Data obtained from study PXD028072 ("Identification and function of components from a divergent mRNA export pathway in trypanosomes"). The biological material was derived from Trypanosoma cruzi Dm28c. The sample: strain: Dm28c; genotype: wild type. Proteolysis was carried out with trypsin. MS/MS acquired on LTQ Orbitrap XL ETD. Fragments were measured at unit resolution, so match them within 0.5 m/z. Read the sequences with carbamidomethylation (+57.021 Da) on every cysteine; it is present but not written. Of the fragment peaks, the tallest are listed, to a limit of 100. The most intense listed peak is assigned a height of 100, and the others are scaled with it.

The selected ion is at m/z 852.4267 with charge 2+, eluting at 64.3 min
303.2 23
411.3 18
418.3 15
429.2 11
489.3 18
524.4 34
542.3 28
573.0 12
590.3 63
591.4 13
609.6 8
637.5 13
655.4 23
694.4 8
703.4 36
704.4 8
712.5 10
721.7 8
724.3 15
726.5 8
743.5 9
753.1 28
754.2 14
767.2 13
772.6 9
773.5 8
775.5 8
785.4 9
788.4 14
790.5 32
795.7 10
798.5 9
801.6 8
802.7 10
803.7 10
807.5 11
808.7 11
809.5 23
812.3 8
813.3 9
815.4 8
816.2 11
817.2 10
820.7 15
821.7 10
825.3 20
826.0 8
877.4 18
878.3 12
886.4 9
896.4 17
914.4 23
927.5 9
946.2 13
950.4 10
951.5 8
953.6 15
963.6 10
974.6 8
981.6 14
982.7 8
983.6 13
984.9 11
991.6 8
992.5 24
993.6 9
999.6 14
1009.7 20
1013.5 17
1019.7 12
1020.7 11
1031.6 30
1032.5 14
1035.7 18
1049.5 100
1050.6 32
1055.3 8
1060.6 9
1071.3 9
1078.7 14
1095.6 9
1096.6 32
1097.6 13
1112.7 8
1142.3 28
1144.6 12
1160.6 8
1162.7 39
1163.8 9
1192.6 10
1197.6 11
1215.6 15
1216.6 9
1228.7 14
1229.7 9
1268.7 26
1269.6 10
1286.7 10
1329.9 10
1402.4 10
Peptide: (ac)-ALDSLLGDSSLTADQR 0.80
Annotation: y2 (303.2), y3 (418.3), y4 (489.3), y5 (590.3), y6 (703.4), y7 (790.5), y8 (877.4), y9 (992.5), y10 (1049.5), y11 (1162.7), b4 (429.2), b5 (542.3), b6 (655.4), b7 (712.5), b9 (914.4), b12 (1215.6), b13 (1286.7), y11-H2O (1144.6), b4-H2O (411.3), b5-H2O (524.4), b6-H2O (637.5), b7-H2O (694.4), b11-H2O (1096.6), b13-H2O (1268.7), y5 iso1 (591.4), y6 iso1 (704.4), y8 iso1 (878.3), y9 iso1 (993.6), y10 iso1 (1050.6), b11-H2O iso1 (1097.6), y11 iso1 (1163.8), b12 iso1 (1216.6), b13-H2O iso1 (1269.6)